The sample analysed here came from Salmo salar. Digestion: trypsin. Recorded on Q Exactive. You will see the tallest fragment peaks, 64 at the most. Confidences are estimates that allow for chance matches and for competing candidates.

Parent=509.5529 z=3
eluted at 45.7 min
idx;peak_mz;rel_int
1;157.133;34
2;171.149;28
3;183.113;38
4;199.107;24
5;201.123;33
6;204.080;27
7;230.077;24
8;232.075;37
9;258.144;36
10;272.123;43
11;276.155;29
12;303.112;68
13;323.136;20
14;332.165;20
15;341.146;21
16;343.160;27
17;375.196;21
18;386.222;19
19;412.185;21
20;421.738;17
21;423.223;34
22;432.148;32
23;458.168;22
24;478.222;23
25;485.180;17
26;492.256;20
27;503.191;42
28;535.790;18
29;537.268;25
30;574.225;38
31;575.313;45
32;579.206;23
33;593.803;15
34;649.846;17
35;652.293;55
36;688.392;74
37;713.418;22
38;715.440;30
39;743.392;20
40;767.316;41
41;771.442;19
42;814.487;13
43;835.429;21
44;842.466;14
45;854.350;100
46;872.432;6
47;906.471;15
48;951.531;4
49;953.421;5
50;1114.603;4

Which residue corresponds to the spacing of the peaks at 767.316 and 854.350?
The difference is 87.034, which corresponds to serine (S), residue mass 87.032.

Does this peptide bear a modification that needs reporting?
Yes, the peptide bears carbamidomethylation on C1.

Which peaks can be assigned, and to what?
y2	276.16
y3	423.22
y4	537.27
y5	652.29
y6	767.32
y7	854.35
y8	953.42
b2	232.08
b3	303.11
b5	503.19
b6	574.23
y2-H2O	258.14
b5-H2O	485.18
a2	204.08
int DN	230.08
int AAE	272.12
int AAEA	343.16

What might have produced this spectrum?
C[Carbamidomethyl]AAEAAVSDDNFEK - 0.99

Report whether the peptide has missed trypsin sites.
No missed sites.

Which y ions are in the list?
y2, y3, y4, y5, y6, y7 and y8.

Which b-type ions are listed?
b2, b3, b5 and b6.

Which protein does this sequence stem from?
Albumin 2 (alb2, Q03156), residues 414 to 427.